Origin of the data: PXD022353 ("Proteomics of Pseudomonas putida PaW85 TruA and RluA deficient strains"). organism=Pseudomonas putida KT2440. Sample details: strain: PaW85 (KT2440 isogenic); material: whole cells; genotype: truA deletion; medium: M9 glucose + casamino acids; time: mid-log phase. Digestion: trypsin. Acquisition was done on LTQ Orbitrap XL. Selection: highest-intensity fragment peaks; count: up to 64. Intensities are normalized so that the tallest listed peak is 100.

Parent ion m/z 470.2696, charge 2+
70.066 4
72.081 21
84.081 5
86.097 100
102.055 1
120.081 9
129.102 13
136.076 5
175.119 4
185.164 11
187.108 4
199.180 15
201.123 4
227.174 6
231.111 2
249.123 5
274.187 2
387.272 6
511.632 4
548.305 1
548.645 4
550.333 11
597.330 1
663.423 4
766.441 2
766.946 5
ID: EFIYLVR
Estimated confidence: 0.99
Modified residues: none; Molecular formula: C46H70N10O11; Mass error: +2.2 ppm; Observed mass: 938.525 Da; Stretches of unproven order: E1-F2
Ion assignments:
72.081,Imm-V
86.097,Imm-L/I
102.055,a1
120.081,Imm-F
136.076,Imm-Y
175.119,y1
249.123,a2
274.187,y2
387.272,y3
550.333,y4
663.423,y5